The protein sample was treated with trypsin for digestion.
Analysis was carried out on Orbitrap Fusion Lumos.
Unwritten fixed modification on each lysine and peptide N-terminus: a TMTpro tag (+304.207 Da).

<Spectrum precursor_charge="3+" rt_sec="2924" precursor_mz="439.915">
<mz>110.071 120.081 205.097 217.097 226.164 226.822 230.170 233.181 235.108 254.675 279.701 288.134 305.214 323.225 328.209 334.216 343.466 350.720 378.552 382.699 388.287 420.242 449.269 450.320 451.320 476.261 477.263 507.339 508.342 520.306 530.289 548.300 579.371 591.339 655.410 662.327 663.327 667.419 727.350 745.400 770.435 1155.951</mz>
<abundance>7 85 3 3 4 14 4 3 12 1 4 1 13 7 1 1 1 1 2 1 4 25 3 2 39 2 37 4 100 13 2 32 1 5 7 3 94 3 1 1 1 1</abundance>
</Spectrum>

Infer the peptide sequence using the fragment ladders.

The precursor m/z of 439.915 at charge 3+ translates to a neutral mass of 1316.723 Da.

We read the y series from the C-terminus, starting from water plus a proton (19.018):
y1 451.320: +432.302 = K(+304.21)
y2 508.342: +57.022 = G
y3 655.410: +147.068 = F
y4 770.435: +115.025 = D
The whole peptide (MH+) lies 547.30 above the last y ion, matching a gap (could be D + Q, or E + N, or G + W, after taking off the terminal +304.21, in either order)

b ions in order from the N-terminus, measured from a proton (1.007):
b1 420.242: +419.235 = tentatively D, after taking off the terminal +304.21
b2 477.263: +57.021 = G
b3 548.300: +71.037 = A
b4 663.327: +115.027 = D
Going from the last b ion to the whole peptide (MH+ minus water): 636.39 = a gap of unknown composition

The steps fix <419.235>GADFGK, where a mass stands for residues that they leave open.

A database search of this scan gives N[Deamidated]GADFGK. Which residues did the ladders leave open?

419.235 = [TMTpro]-N[Deamidated] (calculated 419.234)
Its calculated mass is 1316.722 Da, and the precursor gives 1316.723.

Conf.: 99%
Annotated peaks: {"120.08": "Imm-F", "205.10": "internal-FG", "226.16": "y1^2", "254.68": "y2^2", "305.21": "cleaved tag", "328.21": "y3^2", "420.24": "b1", "449.27": "a2", "451.32": "y1", "477.26": "b2", "508.34": "y2", "520.31": "a3", "530.29": "b3-18", "548.30": "b3", "655.41": "y3", "663.33": "b4", "770.44": "y4"}